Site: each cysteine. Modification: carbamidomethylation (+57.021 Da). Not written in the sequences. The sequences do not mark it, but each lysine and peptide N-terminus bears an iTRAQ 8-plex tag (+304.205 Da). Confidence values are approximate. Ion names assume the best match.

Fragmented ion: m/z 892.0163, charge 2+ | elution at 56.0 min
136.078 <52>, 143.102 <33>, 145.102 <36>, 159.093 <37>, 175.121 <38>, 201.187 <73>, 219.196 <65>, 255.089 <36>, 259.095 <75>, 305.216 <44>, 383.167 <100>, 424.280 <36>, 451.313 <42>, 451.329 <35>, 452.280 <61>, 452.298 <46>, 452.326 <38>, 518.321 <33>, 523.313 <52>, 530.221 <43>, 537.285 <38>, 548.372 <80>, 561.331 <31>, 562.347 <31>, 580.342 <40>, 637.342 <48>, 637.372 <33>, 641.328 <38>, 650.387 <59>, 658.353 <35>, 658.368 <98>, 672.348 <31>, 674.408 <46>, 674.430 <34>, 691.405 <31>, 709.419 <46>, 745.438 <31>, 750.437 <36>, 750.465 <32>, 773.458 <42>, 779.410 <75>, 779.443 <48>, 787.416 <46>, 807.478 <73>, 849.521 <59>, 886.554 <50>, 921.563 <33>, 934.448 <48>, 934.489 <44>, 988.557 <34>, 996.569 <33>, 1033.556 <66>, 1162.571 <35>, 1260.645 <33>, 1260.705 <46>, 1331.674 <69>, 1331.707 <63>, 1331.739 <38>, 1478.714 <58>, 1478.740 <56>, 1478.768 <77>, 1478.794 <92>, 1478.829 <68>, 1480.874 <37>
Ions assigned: 159.093 (immonium W), 175.121 (y1+), 305.216 (cleaved tag), 424.280 (a1+), 452.280 (b1+), 523.313 (b2+), 637.372 (b3+), 641.328 (y5-NH3+), 658.368 (y5+), 750.437 (b4+), 787.416 (y6+), 849.521 (b5+), 934.489 (y7+), 996.569 (b6+), 1033.556 (y8+), 1331.707 (y11+)
Peptide candidates:
- FANLVFEPLWSR (prob. 99%)
Mods: only the fixed ones | Calculated mass: 1781.9771 Da | Mass error: +22.9 ppm | From protein: Glucose-6-phosphate 1-dehydrogenase (Ahy_A06g027291, A0A445CN56) | Taxon: Arachis hypogaea | Order not fixed by the main ion series: P8-S11

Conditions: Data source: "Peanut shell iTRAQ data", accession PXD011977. The sample comes from Arachis hypogaea. Experimental condition: run type: fraction series; material: shell; extract: high-pH reversed-phase peptide fraction; itraq channels: mixed treatment conditions. Digestion was done with trypsin. These spectra were measured on TripleTOF 5600.